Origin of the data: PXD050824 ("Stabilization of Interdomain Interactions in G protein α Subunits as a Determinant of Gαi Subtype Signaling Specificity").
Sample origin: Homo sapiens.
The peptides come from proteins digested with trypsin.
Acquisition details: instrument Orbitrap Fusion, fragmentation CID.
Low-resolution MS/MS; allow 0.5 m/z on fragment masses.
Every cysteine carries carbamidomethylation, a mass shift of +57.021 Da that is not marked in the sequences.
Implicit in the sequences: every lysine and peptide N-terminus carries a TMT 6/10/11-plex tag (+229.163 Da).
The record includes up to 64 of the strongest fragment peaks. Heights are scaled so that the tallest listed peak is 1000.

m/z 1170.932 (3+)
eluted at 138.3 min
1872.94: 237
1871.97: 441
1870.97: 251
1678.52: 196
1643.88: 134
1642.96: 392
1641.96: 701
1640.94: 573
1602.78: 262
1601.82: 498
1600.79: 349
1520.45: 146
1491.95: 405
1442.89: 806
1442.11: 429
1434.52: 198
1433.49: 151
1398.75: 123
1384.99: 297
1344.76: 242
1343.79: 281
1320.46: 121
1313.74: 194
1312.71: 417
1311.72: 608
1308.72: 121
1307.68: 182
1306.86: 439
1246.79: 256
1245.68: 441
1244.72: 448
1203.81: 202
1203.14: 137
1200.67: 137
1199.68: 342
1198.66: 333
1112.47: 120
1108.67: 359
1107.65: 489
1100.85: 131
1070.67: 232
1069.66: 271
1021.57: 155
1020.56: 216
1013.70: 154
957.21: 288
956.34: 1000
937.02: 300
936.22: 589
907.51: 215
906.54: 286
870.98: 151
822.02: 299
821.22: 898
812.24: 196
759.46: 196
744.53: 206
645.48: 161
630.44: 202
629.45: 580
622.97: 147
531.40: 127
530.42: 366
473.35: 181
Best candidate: STNINFYEISSDGNVPSIVHSFEDVGPK 0.99
Modified residues: only the fixed ones; Molecular formula: C151[13C]8H242N36[15N]2O51; Share of listed intensity explained: 61%; Backbone bonds with an ion: 18 of 27; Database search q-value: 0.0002; Organism: Homo sapiens
Fragment annotation: 473.35 y2, 530.42 y3, 629.45 y4, 744.53 y5, 1020.56 y7, 1107.65 y8, 1244.72 y9, 622.97 y9²⁺, 1343.79 y10, 1640.94 y13, 821.22 y13²⁺, 1013.70 y17²⁺, 1100.85 y19²⁺, 645.48 b4, 759.46 b5, 906.54 b6, 1069.66 b7, 1198.66 b8, 1311.72 b9, 1398.75 b10, 1600.79 b12, 1870.97 b15, 936.22 b15²⁺, 1442.11 b24²⁺, 956.34 y16²⁺ or y24³⁺, 531.40 y3 M+1, 630.44 y4 M+1, 1021.57 y7 M+1, 1070.67 b7 M+1, 1108.67 y8 M+1, 1245.68 y9 M+1, 1312.71 b9 M+1, 1344.76 y10 M+1, 1641.96 y13 M+1